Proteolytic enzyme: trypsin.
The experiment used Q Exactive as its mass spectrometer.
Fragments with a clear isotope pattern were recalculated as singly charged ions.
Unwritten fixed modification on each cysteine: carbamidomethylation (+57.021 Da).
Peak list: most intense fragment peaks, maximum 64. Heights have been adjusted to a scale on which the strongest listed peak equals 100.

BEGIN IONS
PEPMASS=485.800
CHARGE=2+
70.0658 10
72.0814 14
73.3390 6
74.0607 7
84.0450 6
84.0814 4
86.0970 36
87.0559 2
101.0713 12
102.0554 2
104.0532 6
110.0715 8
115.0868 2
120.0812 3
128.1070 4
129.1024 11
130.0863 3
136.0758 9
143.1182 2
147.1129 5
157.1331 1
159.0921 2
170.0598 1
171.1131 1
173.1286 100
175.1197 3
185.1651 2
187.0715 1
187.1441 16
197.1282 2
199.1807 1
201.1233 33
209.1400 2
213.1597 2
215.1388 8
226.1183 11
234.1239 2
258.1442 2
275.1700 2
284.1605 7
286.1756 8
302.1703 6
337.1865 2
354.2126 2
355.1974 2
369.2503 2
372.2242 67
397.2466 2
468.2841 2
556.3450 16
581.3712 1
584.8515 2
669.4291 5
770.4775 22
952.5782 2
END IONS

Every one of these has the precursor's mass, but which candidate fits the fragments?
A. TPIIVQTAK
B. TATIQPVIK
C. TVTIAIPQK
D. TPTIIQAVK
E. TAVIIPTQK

Selected: C, TVTIAIPQK. b and y ions that find a matching peak: 1 for A, 1 for B, 8 for C, 1 for D and 2 for E.

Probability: 0.99
Peak annotations: 70.0658: Imm-P, 72.0814: Imm-V, 74.0607: a1, 84.0450: Imm-Q-17, 84.0814: Imm-K-17, 86.0970: Imm-L/I, 101.0713: Imm-Q, 129.1024: y1-18, 130.0863: y1-17, 147.1129: y1, 173.1286: a2, 187.1441: int(TI-28), 197.1282: int(TI-18), 201.1233: b2, 215.1388: int(TI), 226.1183: int(PQ), 258.1442: y2-17, 275.1700: y2, 284.1605: b3-18, 286.1756: int(TIA), 302.1703: b3, 354.2126: y3-18, 355.1974: y3-17, 372.2242: y3, 397.2466: b4-18, 468.2841: b5-18, 556.3450: y5, 581.3712: b6-18, 669.4291: y6, 770.4775: y7